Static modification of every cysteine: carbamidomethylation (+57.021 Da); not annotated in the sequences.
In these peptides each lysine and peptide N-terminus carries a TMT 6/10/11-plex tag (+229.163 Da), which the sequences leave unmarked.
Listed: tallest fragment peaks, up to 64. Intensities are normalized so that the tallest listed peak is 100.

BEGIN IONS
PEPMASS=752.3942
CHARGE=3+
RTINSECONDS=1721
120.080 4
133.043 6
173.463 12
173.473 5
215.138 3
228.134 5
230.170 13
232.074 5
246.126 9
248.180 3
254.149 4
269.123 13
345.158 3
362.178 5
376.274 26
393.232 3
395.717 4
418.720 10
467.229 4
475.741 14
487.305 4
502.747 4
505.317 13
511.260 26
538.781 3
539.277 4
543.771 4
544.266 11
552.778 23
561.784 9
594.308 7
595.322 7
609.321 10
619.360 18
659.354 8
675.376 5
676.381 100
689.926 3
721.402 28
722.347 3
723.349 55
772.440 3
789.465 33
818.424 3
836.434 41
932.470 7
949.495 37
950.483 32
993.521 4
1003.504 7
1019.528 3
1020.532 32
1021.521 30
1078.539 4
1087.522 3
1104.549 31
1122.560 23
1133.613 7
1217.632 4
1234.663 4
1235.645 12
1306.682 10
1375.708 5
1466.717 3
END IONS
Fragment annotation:
376.274: y1 +K
505.317: y2 +E
619.360: y3 +N
676.381: y4 +G
789.465: y5 +I
949.495: y6 +C
1020.532: y7 +A
1133.613: y8 +L
1234.663: y9 +T
393.232: b1 +Y
594.308: b3 +SN
723.349: b4 +E
836.434: b5 +L
950.483: b6 +N
1021.521: b7 +A
1122.560: b8 +T
1235.645: b9 +L
1306.682: b10 +A
1466.717: b11 +C
487.305: y2-H2O
659.354: y4-NH3
772.440: y5-NH3
609.321: y9-NH3++
818.424: b5-H2O
932.470: b6-H2O
1003.504: b7-H2O
1104.549: b8-H2O
1217.632: b9-H2O
993.521: a7
215.138: TL internal
228.134: LN internal
232.074: AC internal
345.158: LAC internal
133.043: imm C(cam)
230.170: tag ion
Best candidate: YSNELNATLACIGNEK - 99%
Calculated mass: 2254.1669 Da | Cleavages seen: 14 of 15 | Order not fixed by the main ion series: S2-N3

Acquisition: The sample under study is from Thermochaetoides thermophila. Sample details: strain: CGMCC 3.17990; material: mycelium; medium: CCM medium; time: 3 days growth; temperature: 30, 50 and 55 °C mixed in one TMT set; fraction: 4. Peptides were generated by digestion with trypsin. The measurements used Q Exactive Plus as the mass spectrometer and HCD for fragmentation.